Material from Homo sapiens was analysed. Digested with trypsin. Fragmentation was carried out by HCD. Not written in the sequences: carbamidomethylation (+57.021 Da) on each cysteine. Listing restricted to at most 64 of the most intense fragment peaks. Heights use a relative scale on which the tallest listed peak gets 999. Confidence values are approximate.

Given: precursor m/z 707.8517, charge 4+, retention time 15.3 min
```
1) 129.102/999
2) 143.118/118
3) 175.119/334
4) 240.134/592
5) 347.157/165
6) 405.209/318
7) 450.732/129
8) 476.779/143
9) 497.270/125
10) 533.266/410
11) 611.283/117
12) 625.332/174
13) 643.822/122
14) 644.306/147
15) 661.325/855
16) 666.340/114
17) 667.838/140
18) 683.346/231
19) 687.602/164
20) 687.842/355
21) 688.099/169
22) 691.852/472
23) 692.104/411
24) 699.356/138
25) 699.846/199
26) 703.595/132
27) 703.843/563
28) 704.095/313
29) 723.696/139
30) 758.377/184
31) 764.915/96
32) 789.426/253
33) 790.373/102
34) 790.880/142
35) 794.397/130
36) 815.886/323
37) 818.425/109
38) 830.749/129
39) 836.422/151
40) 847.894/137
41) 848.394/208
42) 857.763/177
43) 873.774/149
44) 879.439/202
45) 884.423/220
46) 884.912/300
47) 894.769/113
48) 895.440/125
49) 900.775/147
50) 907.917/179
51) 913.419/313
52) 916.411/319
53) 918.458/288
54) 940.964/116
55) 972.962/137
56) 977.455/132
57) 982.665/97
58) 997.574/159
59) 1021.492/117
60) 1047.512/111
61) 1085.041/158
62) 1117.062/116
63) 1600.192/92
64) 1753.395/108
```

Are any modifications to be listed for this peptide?
Yes. Modification entry: oxidation on M13.

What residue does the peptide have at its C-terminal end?
Arginine, symbol R.

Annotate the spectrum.
175.12 y1
240.13 b2-H2O
405.21 y3
450.73 y7-H2O²⁺
497.27 b4-H2O
533.27 y4
611.28 y14³⁺
625.33 b10²⁺
644.31 y5-NH3
661.33 y5
691.85 precursor-CH4SO⁴⁺
692.10 precursor-CH4SO⁴⁺ 13C
703.60 precursor-NH3⁴⁺
758.38 y12-CH4SO²⁺
789.43 y6
790.37 y12²⁺
790.88 y12²⁺ 13C
815.89 y13-CH4SO²⁺
818.43 b13-NH3²⁺
847.89 y13²⁺
848.39 y13²⁺ 13C
857.76 y20³⁺
884.42 y14-CH4SO²⁺
900.78 y21³⁺
907.92 y14-NH3²⁺
916.41 y14²⁺
918.46 y7
940.96 y15-CH4SO²⁺
972.96 y15²⁺
997.57 b8
1047.51 y8

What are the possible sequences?
KEKEQQLLHDKQM[Oxidation]EEEKQQTER [very strong, 99%]

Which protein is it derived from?
Arginine/serine-rich protein PNISR (PNISR, Q8TF01), residues 429 to 450.